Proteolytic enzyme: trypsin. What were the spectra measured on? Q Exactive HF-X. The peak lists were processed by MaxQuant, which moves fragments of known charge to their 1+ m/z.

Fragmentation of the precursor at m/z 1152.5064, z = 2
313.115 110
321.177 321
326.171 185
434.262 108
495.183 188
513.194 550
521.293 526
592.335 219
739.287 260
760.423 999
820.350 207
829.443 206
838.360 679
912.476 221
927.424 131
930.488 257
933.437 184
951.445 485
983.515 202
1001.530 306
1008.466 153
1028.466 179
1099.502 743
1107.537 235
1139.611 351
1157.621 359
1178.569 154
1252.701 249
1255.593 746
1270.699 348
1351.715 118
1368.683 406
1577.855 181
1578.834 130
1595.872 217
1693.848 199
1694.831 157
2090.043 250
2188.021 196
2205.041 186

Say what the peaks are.
321.18 (y3 +SSK), 434.26 (y4 +L), 521.29 (y5 +S), 592.34 (y6 +A), 760.42 (y8 +PA), 927.42 (y9 +S[Phospho]), 1028.47 (y10 +T), 1099.50 (y11 +A), 1255.59 (y13 +GV), 1368.68 (y14 +L), 1693.85 (y17 +PEV), 829.44 (y9-98), 930.49 (y10-98), 1001.53 (y11-98), 1157.62 (y13-98), 1270.70 (y14-98), 1595.87 (y17-98), 513.19 (b6-98), 739.29 (b8-98), 838.36 (b9-98), 951.45 (b10-98), 1008.47 (b11-98), 1107.54 (b12-98), 1178.57 (b13-98), 326.17 (internal-PEV)

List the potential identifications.
AEGDGT[Phospho]PEVLGVATS[Phospho]PAASLSSK, 99%